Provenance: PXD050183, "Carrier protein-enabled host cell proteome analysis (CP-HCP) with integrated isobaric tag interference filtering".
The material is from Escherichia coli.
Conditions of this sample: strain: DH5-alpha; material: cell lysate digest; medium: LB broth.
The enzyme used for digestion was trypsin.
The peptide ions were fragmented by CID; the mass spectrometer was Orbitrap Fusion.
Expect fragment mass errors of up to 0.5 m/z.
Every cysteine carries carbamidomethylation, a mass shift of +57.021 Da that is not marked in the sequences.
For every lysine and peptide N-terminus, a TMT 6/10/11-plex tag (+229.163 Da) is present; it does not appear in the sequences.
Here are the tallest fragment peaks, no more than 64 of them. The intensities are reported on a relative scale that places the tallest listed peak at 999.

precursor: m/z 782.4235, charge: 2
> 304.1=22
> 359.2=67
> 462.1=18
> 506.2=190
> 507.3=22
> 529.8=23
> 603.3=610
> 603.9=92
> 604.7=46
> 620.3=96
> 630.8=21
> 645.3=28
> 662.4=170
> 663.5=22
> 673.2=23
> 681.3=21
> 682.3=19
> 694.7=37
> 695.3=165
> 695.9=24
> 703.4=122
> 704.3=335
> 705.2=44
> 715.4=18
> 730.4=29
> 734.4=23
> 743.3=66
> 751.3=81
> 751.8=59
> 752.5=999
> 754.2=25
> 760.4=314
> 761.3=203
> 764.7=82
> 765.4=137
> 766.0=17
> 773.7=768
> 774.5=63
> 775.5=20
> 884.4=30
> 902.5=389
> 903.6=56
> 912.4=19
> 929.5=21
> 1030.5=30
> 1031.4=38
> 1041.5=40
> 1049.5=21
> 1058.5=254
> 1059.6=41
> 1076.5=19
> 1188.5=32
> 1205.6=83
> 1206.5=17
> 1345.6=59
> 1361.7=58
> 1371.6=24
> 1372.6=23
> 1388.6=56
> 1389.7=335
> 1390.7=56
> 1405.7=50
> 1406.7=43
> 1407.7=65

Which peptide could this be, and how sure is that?
EFRPGIETTER
Conf.: very high, 99%

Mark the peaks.
773.7 -> p-H2O++, 603.3 -> y10++, 902.5 -> y8+, 1389.7 -> b10+, 1058.5 -> y9+ or b7+, 506.2 -> y4+ or b2+, 662.4 -> b3+, 695.3 -> b10++, 1205.6 -> y10+, 359.2 -> b1+, 1361.7 -> a10+, 1390.7 -> b10+ iso1, 903.6 -> y8+ iso1, 1188.5 -> y10-NH3+, 884.4 -> y8-H2O+, 1030.5 -> a7+, 730.4 -> y6-H2O+, 645.3 -> b3-NH3+, 1371.6 -> b10-H2O+, 304.1 -> y2+, 663.5 -> b3+ iso1, 929.5 -> b6+, 1206.5 -> y10+ iso1